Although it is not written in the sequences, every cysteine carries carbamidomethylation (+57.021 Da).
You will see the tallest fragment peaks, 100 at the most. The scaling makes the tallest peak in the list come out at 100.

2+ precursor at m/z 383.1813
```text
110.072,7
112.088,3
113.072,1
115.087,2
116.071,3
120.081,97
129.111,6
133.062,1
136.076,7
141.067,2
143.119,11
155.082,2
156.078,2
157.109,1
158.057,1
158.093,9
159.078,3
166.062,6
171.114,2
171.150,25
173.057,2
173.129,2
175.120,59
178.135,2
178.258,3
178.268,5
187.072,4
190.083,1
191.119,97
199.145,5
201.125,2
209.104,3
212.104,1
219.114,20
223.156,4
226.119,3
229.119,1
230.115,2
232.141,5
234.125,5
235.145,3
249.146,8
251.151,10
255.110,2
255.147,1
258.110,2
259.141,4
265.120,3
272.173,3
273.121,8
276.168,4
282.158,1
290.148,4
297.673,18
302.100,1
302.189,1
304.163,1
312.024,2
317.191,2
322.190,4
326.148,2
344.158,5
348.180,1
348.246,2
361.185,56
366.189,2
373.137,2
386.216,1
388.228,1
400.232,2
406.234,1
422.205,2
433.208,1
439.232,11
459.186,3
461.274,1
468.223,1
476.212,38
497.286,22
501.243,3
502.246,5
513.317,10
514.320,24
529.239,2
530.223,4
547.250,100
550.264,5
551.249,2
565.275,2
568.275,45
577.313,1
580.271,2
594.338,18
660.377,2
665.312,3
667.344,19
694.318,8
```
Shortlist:
#1 AFADADR, 0.99
Chemical formula: C32H48N10O12; Calculated mass: 764.3453 Da; Precursor mass error: +3.6 ppm; Bond coverage: 6 of 6; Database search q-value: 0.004; Taxon: Rhizobium etli; Precursor neutral mass: 764.348 Da; Specificity: one end was not made by the enzyme
Assignments:
| m/z | ion |
|---|---|
| 547.250 | y5 |
| 120.081 | imm F |
| 191.119 | a2 |
| 175.120 | y1 |
| 361.185 | y3 |
| 476.212 | b5 |
| 219.114 | b2 |
| 158.093 | y1-NH3 |
| 694.318 | y6 |
| 273.121 | y2-NH3 |
| 344.158 | y3-NH3 |
| 187.072 | internal-AD |
| 530.223 | y5-NH3 |
| 290.148 | b3 |
| 112.088 | imm R-NH3 |
| 459.186 | y4-NH3 |
| 159.078 | internal-AD-CO |
| 265.120 | y5-H2O++ |
| 529.239 | y5-H2O |
| 258.110 | internal-ADA |
| 373.137 | internal-ADAD |
| 302.100 | internal-DAD |
| 157.109 | y1-H2O |

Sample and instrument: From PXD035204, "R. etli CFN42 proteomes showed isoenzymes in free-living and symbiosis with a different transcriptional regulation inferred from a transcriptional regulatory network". Source organism: Rhizobium etli CFN 42. Conditions of this sample: strain: CFN42; material: bacteroids from root nodules; setting: symbiosis with Phaseolus vulgaris; time: 18 days post-inoculation. For digestion, trypsin was used. Spectra from LTQ, fragmentation method HCD.